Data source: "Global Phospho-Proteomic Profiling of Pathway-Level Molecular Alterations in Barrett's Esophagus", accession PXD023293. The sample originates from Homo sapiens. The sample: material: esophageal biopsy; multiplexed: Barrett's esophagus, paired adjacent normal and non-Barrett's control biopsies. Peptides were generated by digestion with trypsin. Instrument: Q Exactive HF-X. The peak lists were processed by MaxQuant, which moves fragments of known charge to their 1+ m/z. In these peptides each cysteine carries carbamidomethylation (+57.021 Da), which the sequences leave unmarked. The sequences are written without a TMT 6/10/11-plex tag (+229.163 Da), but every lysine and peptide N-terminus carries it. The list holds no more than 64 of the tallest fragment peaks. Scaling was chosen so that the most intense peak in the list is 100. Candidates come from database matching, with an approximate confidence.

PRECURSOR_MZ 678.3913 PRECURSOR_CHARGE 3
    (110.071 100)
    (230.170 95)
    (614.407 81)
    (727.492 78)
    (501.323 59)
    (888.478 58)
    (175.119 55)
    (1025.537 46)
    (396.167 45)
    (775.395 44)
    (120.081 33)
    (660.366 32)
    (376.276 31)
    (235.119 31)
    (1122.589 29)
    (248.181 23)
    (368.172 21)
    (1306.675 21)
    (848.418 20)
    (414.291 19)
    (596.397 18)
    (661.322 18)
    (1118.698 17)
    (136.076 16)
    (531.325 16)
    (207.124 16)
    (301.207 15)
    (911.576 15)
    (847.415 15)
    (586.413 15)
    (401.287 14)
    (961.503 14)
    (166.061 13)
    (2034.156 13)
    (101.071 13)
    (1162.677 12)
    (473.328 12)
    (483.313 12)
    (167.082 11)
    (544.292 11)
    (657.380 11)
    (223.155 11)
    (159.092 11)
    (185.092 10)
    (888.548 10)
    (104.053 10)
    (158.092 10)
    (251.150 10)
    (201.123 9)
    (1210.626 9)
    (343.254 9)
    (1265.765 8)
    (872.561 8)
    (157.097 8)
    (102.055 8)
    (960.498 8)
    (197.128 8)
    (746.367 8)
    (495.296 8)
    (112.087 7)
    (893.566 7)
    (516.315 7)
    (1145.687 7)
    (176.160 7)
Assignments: 175.119 -> y1 +R | 531.325 -> y5 | 660.366 -> y6 +E | 775.395 -> y7 +D | 888.478 -> y8 +L | 1025.537 -> y9 +H | 1122.589 -> y10 +P | 1306.675 -> y12 +PS | 301.207 -> b1 +A | 414.291 -> b2 +I | 501.323 -> b3 +S | 614.407 -> b4 +L | 727.492 -> b5 +L | 911.576 -> b7 +PS | 1145.687 -> b9 +PH | 158.092 -> y1-NH3 | 483.313 -> b3-H2O | 596.397 -> b4-H2O | 893.566 -> b7-H2O | 473.328 -> a3 | 586.413 -> a4 | 157.097 -> internal-VG | 167.082 -> internal-PS-H2O | 185.092 -> internal-PS | 201.123 -> internal-IS | 207.124 -> internal-PH-CO | 223.155 -> internal-HL-CO | 235.119 -> internal-PH | 251.150 -> internal-HL | 102.055 -> imm. E | 110.071 -> imm. H | 112.087 -> imm. R-NH3 | 230.170 -> tag ion
Candidates:
#1 AISLLPSPHLDEVGISR [near certain]
Modifications: only the fixed ones
Formula: C88[13C]4H154N23[15N]O27
Theoretical neutral mass: 2032.1520 Da
Organism: Homo sapiens
Measured neutral mass: 2032.152 Da
Order taken from the database: P6-S7, V13-S16